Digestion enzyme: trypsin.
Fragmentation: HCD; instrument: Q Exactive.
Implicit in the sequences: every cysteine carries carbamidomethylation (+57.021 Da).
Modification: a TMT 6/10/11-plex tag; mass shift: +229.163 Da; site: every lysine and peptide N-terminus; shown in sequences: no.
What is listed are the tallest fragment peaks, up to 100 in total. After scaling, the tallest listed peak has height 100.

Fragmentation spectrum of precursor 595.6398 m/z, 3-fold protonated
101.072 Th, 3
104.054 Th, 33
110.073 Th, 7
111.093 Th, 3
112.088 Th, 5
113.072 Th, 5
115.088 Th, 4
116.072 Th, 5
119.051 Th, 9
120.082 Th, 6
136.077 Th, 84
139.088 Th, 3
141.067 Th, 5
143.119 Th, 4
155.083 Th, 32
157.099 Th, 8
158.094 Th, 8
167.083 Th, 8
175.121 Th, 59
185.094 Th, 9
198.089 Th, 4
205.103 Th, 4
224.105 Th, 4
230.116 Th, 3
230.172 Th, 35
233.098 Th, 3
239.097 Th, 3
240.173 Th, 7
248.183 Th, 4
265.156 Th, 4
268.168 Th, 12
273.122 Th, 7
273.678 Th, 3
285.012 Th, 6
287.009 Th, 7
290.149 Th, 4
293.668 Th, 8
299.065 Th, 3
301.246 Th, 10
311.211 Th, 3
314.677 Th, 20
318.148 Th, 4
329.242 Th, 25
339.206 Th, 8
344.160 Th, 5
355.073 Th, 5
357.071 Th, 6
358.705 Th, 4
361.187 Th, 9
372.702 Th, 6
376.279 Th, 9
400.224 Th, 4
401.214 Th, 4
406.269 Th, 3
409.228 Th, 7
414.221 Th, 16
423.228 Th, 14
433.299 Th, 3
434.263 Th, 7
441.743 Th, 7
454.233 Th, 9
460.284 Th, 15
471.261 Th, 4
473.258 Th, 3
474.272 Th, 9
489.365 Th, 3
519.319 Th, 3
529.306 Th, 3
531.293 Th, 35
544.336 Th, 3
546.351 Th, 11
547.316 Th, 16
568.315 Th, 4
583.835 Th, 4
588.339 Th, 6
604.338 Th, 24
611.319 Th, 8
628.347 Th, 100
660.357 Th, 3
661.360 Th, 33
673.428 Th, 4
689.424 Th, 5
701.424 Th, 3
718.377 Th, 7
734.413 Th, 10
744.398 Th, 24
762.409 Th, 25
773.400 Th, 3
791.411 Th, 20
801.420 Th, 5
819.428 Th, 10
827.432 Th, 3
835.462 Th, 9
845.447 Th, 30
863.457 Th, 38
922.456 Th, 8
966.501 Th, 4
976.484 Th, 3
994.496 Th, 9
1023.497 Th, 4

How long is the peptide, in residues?
Peptide length = 15 residues.

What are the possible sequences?
VMSGGTTMYPGIADR
Confidence in the match: 0.99
Not ruled out: none

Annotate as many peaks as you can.
y1 at 175.121 | y2 at 290.149 | y3 at 361.187 | y4 at 474.272 | y5 at 531.293 | y6 at 628.347 | y6²⁺ at 314.677 | y7 at 791.411 | y8 at 922.456 | y9 at 1023.497 | b1 at 329.242 | b2 at 460.284 | b3 at 547.316 | b4 at 604.338 | b5 at 661.360 | b6 at 762.409 | b7 at 863.457 | b8 at 994.496 | y1-NH3 at 158.094 | y2-NH3 at 273.122 | y3-NH3 at 344.160 | y6-NH3 at 611.319 | y7-H2O at 773.400 | b3-H2O at 529.306 | b6-H2O at 744.398 | b7-H2O at 845.447 | b8-H2O at 976.484 | a1 at 301.246 | a3 at 519.319 | a6 at 734.413 | a7 at 835.462 | a8 at 966.501 | internal-PG at 155.083 | internal-TM-CO at 205.103 | internal-TM at 233.098 | internal-PGI at 268.168 | internal-YPG at 318.148 | internal-PGIA at 339.206 | internal-PGIAD at 454.233 | Imm-M at 104.054 | Imm-R-NH3 at 112.088 | Imm-Y at 136.077 | tag ion at 230.172

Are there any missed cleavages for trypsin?
No missed sites.

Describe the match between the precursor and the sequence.
By calculation the m/z is 595.6339, which means an error of +9.8 ppm.

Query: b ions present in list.
b1, b2, b3, b4, b5, b6, b7 and b8.